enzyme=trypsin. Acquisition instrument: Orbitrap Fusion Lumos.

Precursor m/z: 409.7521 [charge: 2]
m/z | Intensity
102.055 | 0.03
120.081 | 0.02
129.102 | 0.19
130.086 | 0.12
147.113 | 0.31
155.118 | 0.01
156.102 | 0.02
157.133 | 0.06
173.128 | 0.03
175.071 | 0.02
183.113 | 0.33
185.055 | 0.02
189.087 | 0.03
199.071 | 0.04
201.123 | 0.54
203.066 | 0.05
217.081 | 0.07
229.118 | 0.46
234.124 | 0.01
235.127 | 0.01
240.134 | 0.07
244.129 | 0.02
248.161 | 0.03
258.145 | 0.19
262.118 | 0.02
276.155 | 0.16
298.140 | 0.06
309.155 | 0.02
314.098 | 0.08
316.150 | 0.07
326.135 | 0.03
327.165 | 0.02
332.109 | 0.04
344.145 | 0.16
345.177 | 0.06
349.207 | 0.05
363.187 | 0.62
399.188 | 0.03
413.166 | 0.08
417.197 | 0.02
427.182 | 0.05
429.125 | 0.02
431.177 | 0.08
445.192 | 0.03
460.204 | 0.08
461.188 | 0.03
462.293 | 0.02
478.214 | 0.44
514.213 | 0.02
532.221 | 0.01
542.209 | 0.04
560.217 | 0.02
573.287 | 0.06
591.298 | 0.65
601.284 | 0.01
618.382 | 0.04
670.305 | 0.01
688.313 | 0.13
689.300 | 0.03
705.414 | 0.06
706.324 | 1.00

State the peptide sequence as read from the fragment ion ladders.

The precursor's neutral mass is 817.490 Da, given m/z 409.7521 and charge 2+.

From a start of water plus a proton (19.018), the y ions read from the C-terminal end:
y1 147.113: +128.095 = K
y2 248.161: +101.048 = T
y3 349.207: +101.046 = T
y4 462.293: +113.086 = L/I
y ion 618.382: +156.089 = possibly R, or G + V
y ion 705.414: +87.032 = S
Delta (MH+ - last y): 113.08 = L/I

b ladder, starting at 1.007 for a proton, read from the N-terminus:
b2 201.123: +200.116 = possibly L/I + S, or T + V
b3 258.145: +57.022 = G

The complement of y 462.293 lies 99.07 from b 258.145: V

Matched to LSGVITTK, 817.491 Da calc. The ladders do not distinguish L from I.

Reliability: 99%
Peak identities:
201.123  b2+
183.113  b2-H2O+
147.113  y1+
129.102  y1-H2O+
258.145  b3+
130.086  y1-NH3+
240.134  b3-H2O+
705.414  y7+
349.207  y3+
618.382  y6+
173.128  a2+
248.161  y2+
244.129  internal SGV
462.293  y4+